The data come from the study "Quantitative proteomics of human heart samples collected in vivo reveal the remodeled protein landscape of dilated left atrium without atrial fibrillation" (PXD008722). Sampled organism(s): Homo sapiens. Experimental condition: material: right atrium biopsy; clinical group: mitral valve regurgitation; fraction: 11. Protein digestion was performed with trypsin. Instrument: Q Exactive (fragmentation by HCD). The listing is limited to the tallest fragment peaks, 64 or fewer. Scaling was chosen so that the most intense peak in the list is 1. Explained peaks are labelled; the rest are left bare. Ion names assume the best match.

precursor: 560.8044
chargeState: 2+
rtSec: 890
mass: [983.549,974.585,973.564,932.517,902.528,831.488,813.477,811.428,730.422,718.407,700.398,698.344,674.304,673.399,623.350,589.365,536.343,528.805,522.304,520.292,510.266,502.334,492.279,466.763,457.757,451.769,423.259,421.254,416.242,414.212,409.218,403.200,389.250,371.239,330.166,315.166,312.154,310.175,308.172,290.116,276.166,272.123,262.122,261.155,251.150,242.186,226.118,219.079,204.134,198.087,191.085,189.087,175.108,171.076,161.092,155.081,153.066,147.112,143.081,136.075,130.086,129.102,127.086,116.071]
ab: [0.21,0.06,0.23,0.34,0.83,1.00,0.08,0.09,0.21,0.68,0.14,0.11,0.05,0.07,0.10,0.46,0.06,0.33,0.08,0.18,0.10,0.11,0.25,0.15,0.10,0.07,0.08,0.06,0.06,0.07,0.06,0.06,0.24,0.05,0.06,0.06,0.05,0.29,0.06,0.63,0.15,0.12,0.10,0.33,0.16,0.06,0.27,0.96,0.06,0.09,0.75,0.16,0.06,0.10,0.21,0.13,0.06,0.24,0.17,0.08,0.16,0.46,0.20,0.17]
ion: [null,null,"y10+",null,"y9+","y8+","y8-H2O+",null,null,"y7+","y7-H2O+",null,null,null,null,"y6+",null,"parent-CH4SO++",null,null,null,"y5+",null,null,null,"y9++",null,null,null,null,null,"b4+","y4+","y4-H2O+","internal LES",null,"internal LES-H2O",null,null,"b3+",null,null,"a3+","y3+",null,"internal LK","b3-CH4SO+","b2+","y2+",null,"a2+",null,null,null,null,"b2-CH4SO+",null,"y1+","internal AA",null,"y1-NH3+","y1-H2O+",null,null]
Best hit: M[Oxidation]AALESLKGGK
ID confidence: confident
PTMs: oxidation on M1; Chemical formula: C47H85N13O16S; Source protein: Myomesin-1 (MYOM1, P52179); Position in protein: 1672-1682; Precursor neutral mass: 1119.594 Da; Order not fixed by the main ion series: none